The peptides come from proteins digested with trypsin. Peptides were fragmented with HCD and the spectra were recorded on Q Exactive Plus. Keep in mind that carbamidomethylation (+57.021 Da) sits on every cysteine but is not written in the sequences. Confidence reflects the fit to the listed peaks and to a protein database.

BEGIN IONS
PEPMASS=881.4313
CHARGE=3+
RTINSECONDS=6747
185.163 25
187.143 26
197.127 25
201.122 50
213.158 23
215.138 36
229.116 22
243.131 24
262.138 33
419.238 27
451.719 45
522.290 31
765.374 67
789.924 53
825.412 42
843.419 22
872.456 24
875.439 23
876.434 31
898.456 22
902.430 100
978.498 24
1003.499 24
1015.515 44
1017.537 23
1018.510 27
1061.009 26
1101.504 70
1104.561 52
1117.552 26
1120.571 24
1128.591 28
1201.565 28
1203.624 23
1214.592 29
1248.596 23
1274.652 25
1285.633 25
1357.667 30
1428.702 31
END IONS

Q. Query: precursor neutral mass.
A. From (m/z − 1.00728) × 3 we get 2641.272 Da.

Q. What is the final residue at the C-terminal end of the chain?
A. Lysine, symbol K.

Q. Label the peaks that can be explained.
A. 201.122 -> internal DL-CO; 215.138 -> internal IE-CO; 229.116 -> internal DL; 243.131 -> internal IE; 262.138 -> y2; 451.719 -> y8(2+); 522.290 -> y4; 765.374 -> y7; 825.412 -> b8-H2O; 843.419 -> b8; 875.439 -> p-H2O(3+); 902.430 -> y8; 1003.499 -> b19(2+); 1015.515 -> y9; 1061.009 -> b20(2+); 1101.504 -> b10; 1117.552 -> b21(2+); 1128.591 -> y10; 1214.592 -> b11; 1248.596 -> b23(2+); 1285.633 -> b12; 1357.667 -> y12; 1428.702 -> y13

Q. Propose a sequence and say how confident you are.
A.
- KIEAGQSEEELANDLIHGADLFDK: probable